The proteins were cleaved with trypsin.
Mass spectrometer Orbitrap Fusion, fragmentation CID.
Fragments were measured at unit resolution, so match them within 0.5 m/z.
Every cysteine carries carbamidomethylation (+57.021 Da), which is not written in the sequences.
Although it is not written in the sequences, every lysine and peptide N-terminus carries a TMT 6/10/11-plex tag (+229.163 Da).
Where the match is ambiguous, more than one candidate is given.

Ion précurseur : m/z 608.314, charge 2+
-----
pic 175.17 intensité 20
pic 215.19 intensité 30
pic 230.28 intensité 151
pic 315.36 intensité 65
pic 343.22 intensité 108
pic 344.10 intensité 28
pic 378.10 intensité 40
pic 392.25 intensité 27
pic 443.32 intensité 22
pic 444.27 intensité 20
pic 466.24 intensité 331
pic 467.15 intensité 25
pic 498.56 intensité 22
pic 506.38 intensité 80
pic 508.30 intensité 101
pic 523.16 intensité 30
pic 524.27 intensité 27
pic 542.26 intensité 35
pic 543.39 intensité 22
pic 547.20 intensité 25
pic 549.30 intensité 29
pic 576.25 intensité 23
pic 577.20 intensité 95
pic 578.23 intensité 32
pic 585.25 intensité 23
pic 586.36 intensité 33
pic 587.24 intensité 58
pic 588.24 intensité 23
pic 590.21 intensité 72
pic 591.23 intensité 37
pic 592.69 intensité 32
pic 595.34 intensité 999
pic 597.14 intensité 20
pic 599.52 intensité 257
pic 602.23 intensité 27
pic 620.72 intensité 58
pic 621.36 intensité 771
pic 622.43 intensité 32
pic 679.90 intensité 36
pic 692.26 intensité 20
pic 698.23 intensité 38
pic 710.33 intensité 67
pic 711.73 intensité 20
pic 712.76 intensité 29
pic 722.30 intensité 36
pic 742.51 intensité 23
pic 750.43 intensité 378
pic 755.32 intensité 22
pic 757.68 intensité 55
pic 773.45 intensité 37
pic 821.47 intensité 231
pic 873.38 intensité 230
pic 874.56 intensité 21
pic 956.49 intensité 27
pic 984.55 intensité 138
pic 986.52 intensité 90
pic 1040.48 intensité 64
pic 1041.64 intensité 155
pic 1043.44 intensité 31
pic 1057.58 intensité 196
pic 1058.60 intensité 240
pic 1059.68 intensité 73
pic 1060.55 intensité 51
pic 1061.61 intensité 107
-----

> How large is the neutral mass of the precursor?
Take the m/z, subtract 1.00728, multiply what remains by 2, and you get 1214.613 Da.

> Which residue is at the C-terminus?
R (arginine).

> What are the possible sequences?
LYDEAYGR
ID confidence: firm, 99%
Close rivals: none close

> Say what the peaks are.
y1 = 175.17, y2-NH3 = 215.19, a1 = 315.36, b1 = 343.22, y4 = 466.24, y4 isotope = 467.15, b2 = 506.38, y5 = 595.34, prec-H2O^2+ = 599.52, b3 = 621.36, b3 isotope = 622.43, y6-H2O = 692.26, y6 = 710.33, b4 = 750.43, b5 = 821.47, y7 = 873.38, y7 isotope = 874.56, a6 = 956.49, b6 = 984.55, b7 = 1041.64

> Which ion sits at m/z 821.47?
m/z 821.47 corresponds to b5, i.e. the first 5 residues (LYDEA), charge 1+.

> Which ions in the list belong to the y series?
y1, y4, y5, y6 and y7.